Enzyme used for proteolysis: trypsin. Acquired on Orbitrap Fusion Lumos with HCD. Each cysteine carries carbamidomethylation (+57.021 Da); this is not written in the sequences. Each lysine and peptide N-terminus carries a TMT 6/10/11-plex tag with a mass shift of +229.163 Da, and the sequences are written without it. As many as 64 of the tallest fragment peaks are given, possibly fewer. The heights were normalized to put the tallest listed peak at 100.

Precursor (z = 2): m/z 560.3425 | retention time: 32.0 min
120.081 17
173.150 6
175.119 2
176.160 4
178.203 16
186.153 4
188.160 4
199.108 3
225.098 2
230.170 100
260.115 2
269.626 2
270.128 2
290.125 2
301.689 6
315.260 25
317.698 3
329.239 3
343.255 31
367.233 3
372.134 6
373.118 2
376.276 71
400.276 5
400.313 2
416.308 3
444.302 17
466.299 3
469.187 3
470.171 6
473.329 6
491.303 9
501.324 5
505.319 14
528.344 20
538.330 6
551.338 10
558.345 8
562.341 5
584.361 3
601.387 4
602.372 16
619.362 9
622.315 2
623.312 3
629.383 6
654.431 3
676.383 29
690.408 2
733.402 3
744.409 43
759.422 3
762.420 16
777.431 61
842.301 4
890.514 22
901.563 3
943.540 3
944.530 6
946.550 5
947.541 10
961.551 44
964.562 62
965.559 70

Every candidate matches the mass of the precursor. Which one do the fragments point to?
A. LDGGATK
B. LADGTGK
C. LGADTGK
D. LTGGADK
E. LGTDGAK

Candidate D. How many b and y ions does each candidate match? 4 for A, 4 for B, 5 for C, 12 for D and 7 for E.

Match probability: 99%
Fragment assignments:
  230.17 cleaved tag
  315.26 a1
  343.26 b1
  376.28 y1
  416.31 a2
  444.30 b2
  473.33 a3
  491.30 y2
  501.32 b3
  551.34 precursor-18^2
  558.35 b4
  562.34 y3
  601.39 a5
  619.36 y4
  629.38 b5
  676.38 y5
  744.41 b6
  759.42 y6-18
  777.43 y6